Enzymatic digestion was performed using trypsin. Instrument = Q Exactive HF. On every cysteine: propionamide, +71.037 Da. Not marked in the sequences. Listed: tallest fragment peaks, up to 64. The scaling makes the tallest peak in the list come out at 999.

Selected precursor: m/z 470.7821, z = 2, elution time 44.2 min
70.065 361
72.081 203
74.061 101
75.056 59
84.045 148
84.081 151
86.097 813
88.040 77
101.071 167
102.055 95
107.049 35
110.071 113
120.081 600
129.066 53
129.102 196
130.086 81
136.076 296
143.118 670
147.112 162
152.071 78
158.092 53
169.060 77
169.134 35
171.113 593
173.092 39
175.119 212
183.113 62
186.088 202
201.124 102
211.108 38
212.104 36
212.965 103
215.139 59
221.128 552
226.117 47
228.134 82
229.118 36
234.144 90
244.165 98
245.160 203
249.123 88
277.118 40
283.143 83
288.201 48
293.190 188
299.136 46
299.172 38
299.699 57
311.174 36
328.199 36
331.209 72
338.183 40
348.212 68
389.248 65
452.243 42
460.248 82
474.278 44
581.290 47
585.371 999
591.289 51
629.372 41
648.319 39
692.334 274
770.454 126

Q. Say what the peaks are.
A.
- 175.119: y1+ +R
- 288.201: y2+ +L
- 389.248: y3+ +T
- 585.371: y5+ +PV
- 293.190: y5++
- 770.454: y7+ +GQ
- 171.113: b2+ +GL
- 228.134: b3+ +G
- 158.092: y1-NH3+
- 348.212: y6-H2O++
- 338.183: b4-H2O+
- 143.118: a2+
- 183.113: int. VT-H2O
- 186.088: int. GQ
- 201.124: int. VT
- 215.139: int. TL
- 226.117: int. QP
- 299.172: int. LGQ
- 70.065: imm. P
- 72.081: imm. V
- 74.061: imm. T
- 84.045: imm. Q-NH3
- 86.097: imm. L/I
- 101.071: imm. Q

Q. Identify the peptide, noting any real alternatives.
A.
1. GLGQPVTLR | 99%

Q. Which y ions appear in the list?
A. y1, y2, y3, y5 and y7.

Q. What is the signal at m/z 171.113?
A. The ion observed at m/z 171.113 is b2+. It represents the first 2 residues (GL), charge 1+.